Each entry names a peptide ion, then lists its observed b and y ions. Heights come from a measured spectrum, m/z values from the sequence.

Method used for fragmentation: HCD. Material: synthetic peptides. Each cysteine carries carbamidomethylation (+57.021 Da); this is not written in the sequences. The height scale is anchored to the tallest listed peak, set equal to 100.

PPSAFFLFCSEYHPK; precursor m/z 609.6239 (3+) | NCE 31
147.11 Th / 6 [y1]
191.12 Th / 1 [y3^2]
244.17 Th / 42 [y2]
282.14 Th / 11 [b3]
353.18 Th / 18 [b4]
380.68 Th / 6 [y6^2]
381.22 Th / 17 [y3]
460.70 Th / 17 [y7^2]
500.25 Th / 51 [b5]
534.23 Th / 9 [y8^2]
544.29 Th / 21 [y4]
590.78 Th / 1 [y9^2]
647.32 Th / 100 [b6]
673.33 Th / 17 [y5]
865.41 Th / 3 [y14^2]
907.47 Th / 25 [b8]
920.39 Th / 74 [y7]
1067.46 Th / 34 [y8]
1180.55 Th / 4 [y9]
1283.58 Th / 2 [b11]
1327.61 Th / 2 [y10]

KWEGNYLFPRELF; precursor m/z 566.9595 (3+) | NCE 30
166.09 Th / 14 [y1]
308.15 Th / 1 [b5^2]
315.18 Th / 1 [b2]
331.19 Th / 11 [y5^2]
389.68 Th / 4 [b6^2]
404.72 Th / 6 [y6^2]
444.22 Th / 1 [b3]
564.31 Th / 3 [y4]
615.29 Th / 18 [b5]
661.37 Th / 100 [y5]
710.85 Th / 7 [b11^2]
767.40 Th / 8 [b12^2]
778.35 Th / 52 [b6]
808.44 Th / 63 [y6]
891.44 Th / 26 [b7]
921.52 Th / 7 [y7]
1038.50 Th / 2 [b8]

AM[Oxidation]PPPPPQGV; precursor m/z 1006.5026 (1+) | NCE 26
413.19 Th / 2 [b4]
497.27 Th / 4 [y5]
510.24 Th / 2 [b5]
594.32 Th / 35 [y6]
691.38 Th / 9 [y7]
788.43 Th / 100 [y8]

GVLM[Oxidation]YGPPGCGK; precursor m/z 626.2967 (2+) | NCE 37
147.11 Th / 6 [y1]
157.10 Th / 13 [b2]
204.13 Th / 10 [y2]
270.18 Th / 29 [b3]
308.15 Th / 3 [y6^2]
364.16 Th / 12 [y3]
417.22 Th / 6 [b4]
421.19 Th / 11 [y4]
491.71 Th / 2 [y9^2]
518.24 Th / 38 [y5]
615.29 Th / 100 [y6]
672.31 Th / 70 [y7]
835.38 Th / 45 [y8]
982.41 Th / 7 [y9]
1095.50 Th / 2 [y10]

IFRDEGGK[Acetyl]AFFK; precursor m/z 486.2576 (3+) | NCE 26
147.11 Th / 9 [y1]
256.65 Th / 1 [y4^2]
261.16 Th / 1 [b2]
294.18 Th / 5 [y2]
341.70 Th / 1 [y5^2]
370.21 Th / 1 [y6^2]
441.25 Th / 6 [y3]
473.24 Th / 3 [b8^2]
512.29 Th / 13 [y4]
532.29 Th / 1 [b4]
598.81 Th / 21 [y10^2]
661.33 Th / 1 [b5]
672.34 Th / 100 [y11^2]
682.39 Th / 3 [y5]
718.35 Th / 2 [b6]
739.41 Th / 3 [y6]
775.37 Th / 3 [b7]
796.44 Th / 2 [y7]
1016.52 Th / 1 [b9]

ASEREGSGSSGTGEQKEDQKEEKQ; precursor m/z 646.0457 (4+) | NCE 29
147.08 Th / 23 [y1]
159.08 Th / 20 [b2]
275.17 Th / 16 [y2]
288.12 Th / 3 [b3]
345.16 Th / 5 [y8^3]
359.16 Th / 5 [b7^2]
387.67 Th / 8 [b8^2]
395.21 Th / 32 [y6^2]
404.21 Th / 12 [y3]
431.19 Th / 12 [b9^2]
444.22 Th / 6 [b4]
492.57 Th / 8 [y12^3]
503.22 Th / 5 [b11^2]
526.25 Th / 11 [y13^3]
533.26 Th / 16 [y4]
545.26 Th / 33 [y14^3]
553.74 Th / 5 [b12^2]
573.26 Th / 8 [b5]
574.27 Th / 29 [y15^3]
581.29 Th / 5 [y9^2]
598.26 Th / 4 [b18^3]
603.28 Th / 21 [y16^3]
622.29 Th / 9 [y17^3]
630.28 Th / 22 [b6]
645.32 Th / 16 [y10^2]
661.35 Th / 12 [y5]
709.84 Th / 16 [y11^2]
717.32 Th / 23 [b7]
726.66 Th / 4 [b21^3]
738.35 Th / 83 [y12^2]
765.35 Th / 7 [y21^3]
774.34 Th / 50 [b8]
788.88 Th / 41 [y13^2]
808.37 Th / 38 [y22^3]
812.37 Th / 16 [b23^3]
817.39 Th / 100 [y14^2]
837.38 Th / 32 [y23^3]
839.37 Th / 5 [b17^2]
860.90 Th / 69 [y15^2]
861.37 Th / 90 [b9]
896.88 Th / 45 [b18^2]
904.44 Th / 21 [y7]
932.93 Th / 15 [y17^2]
948.40 Th / 15 [b10]
1005.42 Th / 22 [b11]
1033.48 Th / 8 [y8]